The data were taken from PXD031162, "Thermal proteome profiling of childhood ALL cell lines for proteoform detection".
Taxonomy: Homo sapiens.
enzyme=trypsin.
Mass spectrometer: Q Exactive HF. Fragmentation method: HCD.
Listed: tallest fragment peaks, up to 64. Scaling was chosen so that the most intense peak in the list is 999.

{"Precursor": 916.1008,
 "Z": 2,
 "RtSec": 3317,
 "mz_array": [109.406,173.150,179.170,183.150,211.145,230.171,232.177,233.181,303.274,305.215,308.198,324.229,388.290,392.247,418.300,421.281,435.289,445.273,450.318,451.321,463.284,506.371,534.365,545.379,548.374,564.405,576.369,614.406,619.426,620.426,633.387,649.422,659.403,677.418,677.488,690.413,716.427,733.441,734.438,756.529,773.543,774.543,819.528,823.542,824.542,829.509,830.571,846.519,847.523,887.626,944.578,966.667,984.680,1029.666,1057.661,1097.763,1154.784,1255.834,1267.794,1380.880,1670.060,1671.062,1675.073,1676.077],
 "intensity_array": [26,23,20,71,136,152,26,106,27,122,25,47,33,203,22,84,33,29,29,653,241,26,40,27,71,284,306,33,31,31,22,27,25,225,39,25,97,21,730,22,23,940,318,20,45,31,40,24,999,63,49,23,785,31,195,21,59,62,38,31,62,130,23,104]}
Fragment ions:
| m/z | ion |
|---|---|
| 451.321 | y1 |
| 564.405 | y2 |
| 677.488 | y3 |
| 774.543 | y4 |
| 887.626 | y5 |
| 984.680 | y6 |
| 1097.763 | y7 |
| 1154.784 | y8 |
| 1255.834 | y9 |
| 392.247 | b1 |
| 463.284 | b2 |
| 576.369 | b3 |
| 677.418 | b4 |
| 734.438 | b5 |
| 847.523 | b6 |
| 944.578 | b7 |
| 1057.661 | b8 |
| 1267.794 | b10 |
| 1380.880 | b11 |
| 756.529 | y4-H2O |
| 445.273 | b2-H2O |
| 659.403 | b4-H2O |
| 716.427 | b5-H2O |
| 829.509 | b6-H2O |
| 435.289 | a2 |
| 548.374 | a3 |
| 649.422 | a4 |
| 819.528 | a6 |
| 1029.666 | a8 |
| 183.150 | int(IP-CO) |
| 211.145 | int(IP) |
| 308.198 | int(PLP) |
| 324.229 | int(IPL) |
| 421.281 | int(IPLP) |
| 534.365 | int(PLPLI) |
| 305.215 | tag ion |
Leading candidate: [+304.2071]-SALTGIPLPLIK[+304.2071] [confident]
Chemical formula: C74[13C]14H153N15[15N]4O21; Mass error: +1.7 ppm; Matched intensity: 86%; Bond coverage: 11 of 11; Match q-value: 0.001; Protein: Cyclin-dependent kinase 2 (CDK2, P24941); Residues: 94-105; Observed mass: 1830.187 Da; Order not shown by the fragments: none